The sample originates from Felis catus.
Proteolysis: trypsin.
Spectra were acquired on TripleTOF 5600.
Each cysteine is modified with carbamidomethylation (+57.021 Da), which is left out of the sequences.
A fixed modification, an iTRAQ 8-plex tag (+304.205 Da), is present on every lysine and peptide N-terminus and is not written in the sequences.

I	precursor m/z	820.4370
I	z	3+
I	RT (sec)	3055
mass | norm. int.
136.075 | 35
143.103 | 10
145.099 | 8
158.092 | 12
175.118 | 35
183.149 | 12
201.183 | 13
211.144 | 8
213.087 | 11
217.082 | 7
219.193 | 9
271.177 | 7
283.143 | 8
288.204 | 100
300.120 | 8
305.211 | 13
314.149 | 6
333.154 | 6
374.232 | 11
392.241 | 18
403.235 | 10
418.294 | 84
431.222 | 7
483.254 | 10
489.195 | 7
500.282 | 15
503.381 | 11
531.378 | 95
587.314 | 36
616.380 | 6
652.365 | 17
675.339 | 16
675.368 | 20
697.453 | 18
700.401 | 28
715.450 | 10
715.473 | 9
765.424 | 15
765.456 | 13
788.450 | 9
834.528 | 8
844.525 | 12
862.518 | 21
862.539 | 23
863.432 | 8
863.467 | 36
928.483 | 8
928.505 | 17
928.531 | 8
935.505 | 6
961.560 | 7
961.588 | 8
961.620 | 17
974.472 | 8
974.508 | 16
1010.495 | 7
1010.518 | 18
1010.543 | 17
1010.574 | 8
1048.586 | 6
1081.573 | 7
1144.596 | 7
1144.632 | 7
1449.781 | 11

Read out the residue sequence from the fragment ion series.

For precursor m/z 820.4370 and charge 3+: neutral mass 2458.289 Da.

Starting from water plus a proton (19.018), the y series reads from the C-terminus:
y1 175.118: +156.100 = R
y2 288.204: +113.086 = L/I
y3 403.235: +115.031 = D
y4 500.282: +97.047 = P
y5 587.314: +87.032 = S
y6 700.401: +113.087 = L/I
y7 863.467: +163.066 = Y
y8 1010.543: +147.076 = F
y9 1081.573: +71.030 = A
Going from the last y ion to the whole peptide (MH+): 1377.72 = an unread stretch

b-ion series, N-terminus onward, starting at 1.007 (a proton):
b1 418.294: +417.287 = L/I with the terminal +304.21
b2 531.378: +113.084 = L/I
b4 715.473: +184.095 = a gap (could be P + S, in either order)
b5 862.539: +147.066 = F
b6 961.588: +99.049 = V
b(n) 1449.781: +488.193 = an unread stretch

Between the cleavages of b 961.588 and y 1081.573, by the precursor mass: 417.14 = an unread stretch

Sequence with mass gaps: LL<gap 184.095>FV<gap 417.14>AFYLSPDLR. I and L are not distinguished.

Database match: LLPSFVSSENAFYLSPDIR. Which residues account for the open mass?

184.095: PS, 184.085 by calculation
417.14: SSEN, 417.150 by calculation
The peptide's calculated mass is 2458.305 Da.

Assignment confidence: 0.99
Assignments:
immonium Y: 136.075
y1-NH3: 158.092
y1: 175.118
internal LP-CO: 183.149
internal LP: 211.144
internal PD: 213.087
internal SE: 217.082
y2-NH3: 271.177
y2: 288.204
internal SPD: 300.120
y3: 403.235
b1: 418.294
y4-NH3: 483.254
y4: 500.282
a2: 503.381
b2: 531.378
y5: 587.314
b4-H2O: 697.453
y6: 700.401
b4: 715.473
b5-H2O: 844.525
b5: 862.539
y7: 863.467
b6: 961.588
y8: 1010.543
y9: 1081.573
b11: 1449.781